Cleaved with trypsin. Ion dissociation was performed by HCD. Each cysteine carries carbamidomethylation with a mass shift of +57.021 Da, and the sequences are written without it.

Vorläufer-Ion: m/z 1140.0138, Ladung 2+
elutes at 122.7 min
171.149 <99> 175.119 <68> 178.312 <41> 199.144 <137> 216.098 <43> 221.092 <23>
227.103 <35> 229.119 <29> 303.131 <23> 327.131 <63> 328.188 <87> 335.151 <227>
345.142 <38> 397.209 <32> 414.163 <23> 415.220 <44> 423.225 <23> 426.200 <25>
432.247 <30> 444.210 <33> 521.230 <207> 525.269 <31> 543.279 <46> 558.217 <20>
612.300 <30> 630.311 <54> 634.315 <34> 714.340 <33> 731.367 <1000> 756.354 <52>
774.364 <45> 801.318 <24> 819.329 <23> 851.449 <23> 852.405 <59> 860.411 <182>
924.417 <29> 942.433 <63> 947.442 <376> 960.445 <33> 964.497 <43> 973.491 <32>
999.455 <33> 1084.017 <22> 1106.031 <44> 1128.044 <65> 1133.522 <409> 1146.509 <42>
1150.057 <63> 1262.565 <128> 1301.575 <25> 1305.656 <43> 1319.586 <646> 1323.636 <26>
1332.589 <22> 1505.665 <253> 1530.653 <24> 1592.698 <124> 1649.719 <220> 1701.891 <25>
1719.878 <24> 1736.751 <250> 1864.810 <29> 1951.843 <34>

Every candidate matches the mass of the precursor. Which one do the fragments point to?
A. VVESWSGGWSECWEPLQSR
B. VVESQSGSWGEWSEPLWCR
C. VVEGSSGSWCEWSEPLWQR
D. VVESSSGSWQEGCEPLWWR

Selected: B, VVESQSGSWGEWSEPLWCR. Matches among the b and y ions: 6 for A, 25 for B, 4 for C and 6 for D.

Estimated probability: 99%
Peak assignments: 731.367 = y5, 1319.586 = y10, 1133.522 = y8, 947.442 = y7, 1505.665 = y11, 1736.751 = y14, 335.151 = y2, 1649.719 = y13, 521.230 = y3, 860.411 = y6, 199.144 = b2, 1262.565 = y9, 1592.698 = y12, 171.149 = a2, 328.188 = b3, 175.119 = y1, 327.131 = internal ESQ-H2O, 942.433 = b9-H2O, 630.311 = b6, 756.354 = b8-H2O, 543.279 = b5, 774.364 = b8, 415.220 = b4, 216.098 = internal SQ, 1146.509 = b11, 345.142 = internal ESQ, 227.103 = internal EP, 1951.843 = y16, 634.315 = y4, 444.210 = internal VESQ, 714.340 = y5-NH3, 960.445 = b9, 999.455 = b10-H2O, 397.209 = b4-H2O, 525.269 = b5-H2O, 612.300 = b6-H2O, 1864.810 = y15, 229.119 = internal VE, 1301.575 = y10-H2O, 1530.653 = b14-H2O, 303.131 = internal SQS, 1332.589 = b12